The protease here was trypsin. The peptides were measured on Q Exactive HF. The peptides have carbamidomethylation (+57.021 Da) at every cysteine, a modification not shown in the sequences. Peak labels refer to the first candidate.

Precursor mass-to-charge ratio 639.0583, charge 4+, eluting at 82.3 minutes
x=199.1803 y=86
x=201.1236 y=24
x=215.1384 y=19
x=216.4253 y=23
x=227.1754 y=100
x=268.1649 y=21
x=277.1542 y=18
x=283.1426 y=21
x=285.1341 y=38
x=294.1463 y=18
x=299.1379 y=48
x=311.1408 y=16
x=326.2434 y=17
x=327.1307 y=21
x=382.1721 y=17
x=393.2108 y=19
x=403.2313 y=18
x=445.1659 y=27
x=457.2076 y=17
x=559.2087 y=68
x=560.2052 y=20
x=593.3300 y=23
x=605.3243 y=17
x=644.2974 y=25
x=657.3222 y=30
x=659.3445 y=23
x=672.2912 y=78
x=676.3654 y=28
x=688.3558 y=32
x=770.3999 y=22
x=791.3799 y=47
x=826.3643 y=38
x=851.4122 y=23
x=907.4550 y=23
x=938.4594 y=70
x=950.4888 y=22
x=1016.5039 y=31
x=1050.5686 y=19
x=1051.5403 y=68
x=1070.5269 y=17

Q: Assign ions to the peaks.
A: 294.1463 -> y2; 457.2076 -> y3; 657.3222 -> y5; 770.3999 -> y6; 907.4550 -> y7; 1070.5269 -> y8; 285.1341 -> b2; 445.1659 -> b3; 559.2087 -> b4; 672.2912 -> b5; 826.3643 -> b7; 393.2108 -> y3-64; 593.3300 -> y5-64; 644.2974 -> a5; 268.1649 -> internal-IPG; 382.1721 -> internal-YFA

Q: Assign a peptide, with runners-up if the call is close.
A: FHCNIPGLYYFAYHITVYM(+15.99)K
Estimated confidence: firm

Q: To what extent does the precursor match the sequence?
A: Calculated m/z 639.0578 implies an error of +0.8 ppm.

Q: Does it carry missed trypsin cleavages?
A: No site was missed.